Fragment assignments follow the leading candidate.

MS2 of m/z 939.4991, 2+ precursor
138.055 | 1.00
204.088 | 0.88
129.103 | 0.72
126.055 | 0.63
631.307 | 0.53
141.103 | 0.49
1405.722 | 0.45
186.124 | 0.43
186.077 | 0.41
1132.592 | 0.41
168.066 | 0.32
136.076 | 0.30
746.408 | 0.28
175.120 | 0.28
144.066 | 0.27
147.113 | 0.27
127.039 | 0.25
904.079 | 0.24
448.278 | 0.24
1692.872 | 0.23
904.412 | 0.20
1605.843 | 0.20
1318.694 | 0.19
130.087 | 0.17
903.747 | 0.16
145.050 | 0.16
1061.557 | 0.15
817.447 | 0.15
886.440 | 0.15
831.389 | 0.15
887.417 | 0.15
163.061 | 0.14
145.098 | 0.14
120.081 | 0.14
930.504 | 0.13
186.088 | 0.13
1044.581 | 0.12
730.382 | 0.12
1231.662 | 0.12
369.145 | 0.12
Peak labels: {"y1": 147.113, "y4": 448.278, "y9": 1061.557, "y10": 1132.592, "y11": 1231.662, "y12": 1318.694, "y13": 1405.722, "y15": 1605.843, "y16": 1692.872, "b1": 186.124, "b7": 746.408, "b8": 817.447, "y1-H2O": 129.103, "y1-NH3": 130.087, "parent-H2O++": 930.504}
Candidate: (cam)-KSSISSVAEQQEVSTLK, probability 0.65; or K(cam)SSISSVAEQQEVSTLK, probability 0.25
Protein: Hemolin (A0A8R2M820); Protein's organism: Bombyx mori; Neutral mass: 1876.984 Da

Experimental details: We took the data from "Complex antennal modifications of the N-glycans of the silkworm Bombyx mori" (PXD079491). Biological source: Bombyx mori. Silkworm proteins, HILIC-enriched and trypsin-digested in solution (or gel bands in-gel digested), run on an Ultimate 3000 nano-HPLC with PepMap precolumn and a Q Exactive HF by LC-MS/MS. The sample: extract: HILIC glycopeptide enrichment, trypsin in-solution digest. Digestion was done with trypsin. Instrument used: Q Exactive HF. Fragmentation used: HCD.